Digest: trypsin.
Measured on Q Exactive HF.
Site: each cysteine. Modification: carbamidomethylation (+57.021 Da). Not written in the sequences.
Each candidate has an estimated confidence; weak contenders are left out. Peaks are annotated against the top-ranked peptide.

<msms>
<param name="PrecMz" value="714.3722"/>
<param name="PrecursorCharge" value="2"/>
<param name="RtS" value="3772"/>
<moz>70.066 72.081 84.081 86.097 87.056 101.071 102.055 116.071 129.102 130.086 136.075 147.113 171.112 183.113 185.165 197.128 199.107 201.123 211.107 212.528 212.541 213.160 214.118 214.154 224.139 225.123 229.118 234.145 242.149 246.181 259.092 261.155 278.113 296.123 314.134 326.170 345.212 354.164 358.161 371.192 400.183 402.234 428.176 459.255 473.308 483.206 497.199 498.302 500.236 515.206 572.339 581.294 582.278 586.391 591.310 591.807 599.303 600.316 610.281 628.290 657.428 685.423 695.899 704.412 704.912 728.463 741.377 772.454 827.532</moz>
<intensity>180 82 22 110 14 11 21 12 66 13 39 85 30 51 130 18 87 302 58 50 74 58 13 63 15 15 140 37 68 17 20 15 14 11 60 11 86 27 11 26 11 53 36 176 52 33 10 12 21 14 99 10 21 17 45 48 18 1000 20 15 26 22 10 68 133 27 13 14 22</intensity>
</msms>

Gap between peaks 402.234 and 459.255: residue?
Peak-to-peak difference 57.021; matches glycine (G), residue mass 57.021.

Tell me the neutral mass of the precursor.
Take the m/z, subtract 1.00728, multiply what remains by 2, and you get 1426.730 Da.

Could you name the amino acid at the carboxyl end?
Lysine (K).

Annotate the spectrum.
y1 +K: 147.113
y2 +S: 234.145
y4 +PA: 402.234
y5 +G: 459.255
y6 +L: 572.339
y7 +I: 685.423
y8 +S: 772.454
y12 2+: 600.316
b2 +EV: 229.118
b3 +P: 326.170
y1-H2O: 129.102
y1-NH3: 130.086
y12-H2O 2+: 591.310
y12-NH3 2+: 591.807
b2-H2O: 211.107
a1: 102.055
a2: 201.123
internal LG: 171.112
internal VP: 197.128
internal PT: 199.107
internal PTD-H2O: 296.123
internal PTD: 314.134
internal PTDN: 428.176
internal PTDNS: 515.206
internal PTDNSI: 628.290
imm P: 70.066
imm V: 72.081
imm K-NH3: 84.081
imm L/I: 86.097
imm N: 87.056

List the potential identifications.
EVPTDNSILGPASK (prob. 99%)
Probably mixed in: QLEEVVAAIKPTK [z=2] - b2 242.149, y3 345.212, b3 371.192, y4 473.308, b4 500.236, y5 586.391, b5 599.303, y6 657.428, y7 728.463, y8 827.532